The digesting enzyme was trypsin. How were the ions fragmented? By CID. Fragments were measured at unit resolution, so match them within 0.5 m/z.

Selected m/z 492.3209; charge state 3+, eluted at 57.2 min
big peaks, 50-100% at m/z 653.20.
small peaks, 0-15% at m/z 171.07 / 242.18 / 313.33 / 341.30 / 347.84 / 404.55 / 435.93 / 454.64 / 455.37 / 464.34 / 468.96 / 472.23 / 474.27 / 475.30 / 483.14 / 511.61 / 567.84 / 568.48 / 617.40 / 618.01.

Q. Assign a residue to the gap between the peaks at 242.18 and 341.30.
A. The spacing comes out at 99.12. That corresponds to valine (V), residue mass 99.07.

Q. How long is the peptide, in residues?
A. The peptide is 14 residues long.

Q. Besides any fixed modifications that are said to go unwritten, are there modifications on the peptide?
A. Nope.

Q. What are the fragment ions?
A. 171.07 = b2, 242.18 = b3, 341.30 = b4, 404.55 = y7++, 435.93 = y12+++, 511.61 = y9++, 567.84 = y10++, 617.40 = y11++, 653.20 = y12++

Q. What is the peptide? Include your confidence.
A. AVAVLLTLLHLGVR [99%]

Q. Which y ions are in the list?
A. y7, y9, y10, y11 and y12.

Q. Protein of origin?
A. Uncharacterized protein (CHLRE_09g393543v5, A8J091), residues 596 to 609; number of other genes with the same peptide: 3.